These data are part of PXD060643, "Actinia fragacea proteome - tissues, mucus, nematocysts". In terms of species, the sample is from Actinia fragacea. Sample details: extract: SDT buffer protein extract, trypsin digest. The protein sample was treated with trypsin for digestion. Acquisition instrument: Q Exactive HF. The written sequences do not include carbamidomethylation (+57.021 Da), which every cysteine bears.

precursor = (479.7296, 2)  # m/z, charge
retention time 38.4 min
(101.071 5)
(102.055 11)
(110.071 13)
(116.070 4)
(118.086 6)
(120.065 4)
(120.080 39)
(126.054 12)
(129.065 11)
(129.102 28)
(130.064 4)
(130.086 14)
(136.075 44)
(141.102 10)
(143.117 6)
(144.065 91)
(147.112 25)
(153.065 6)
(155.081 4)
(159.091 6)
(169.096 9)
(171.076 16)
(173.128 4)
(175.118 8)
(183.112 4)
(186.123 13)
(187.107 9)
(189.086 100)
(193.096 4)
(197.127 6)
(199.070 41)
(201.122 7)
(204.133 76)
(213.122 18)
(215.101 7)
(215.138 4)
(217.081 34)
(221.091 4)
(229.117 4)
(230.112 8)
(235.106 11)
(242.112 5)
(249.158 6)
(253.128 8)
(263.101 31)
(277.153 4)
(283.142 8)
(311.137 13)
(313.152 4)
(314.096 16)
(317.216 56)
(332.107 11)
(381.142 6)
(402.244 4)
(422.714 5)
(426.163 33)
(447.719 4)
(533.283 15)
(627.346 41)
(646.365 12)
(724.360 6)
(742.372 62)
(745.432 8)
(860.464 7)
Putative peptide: DTDFYLGK
Conf.: 98%
Calculated mass: 957.4444 Da
Error: +0.3 ppm
Share of listed intensity explained: 66%
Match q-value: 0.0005
Stretches of unproven order: D1-T2, F4-Y5
Ions assigned: 147.112 = y1 | 204.133 = y2 | 317.216 = y3 | 627.346 = y5 | 742.372 = y6 | 217.081 = b2 | 332.107 = b3 | 129.102 = y1-H2O | 130.086 = y1-NH3 | 186.123 = y2-H2O | 187.107 = y2-NH3 | 724.360 = y6-H2O | 199.070 = b2-H2O | 314.096 = b3-H2O | 189.086 = a2 | 235.106 = internal DF-CO | 249.158 = internal YL-CO | 263.101 = internal DF | 277.153 = internal YL | 283.142 = internal FY-CO | 311.137 = internal FY | 426.163 = internal DFY | 120.080 = Imm-F | 136.075 = Imm-Y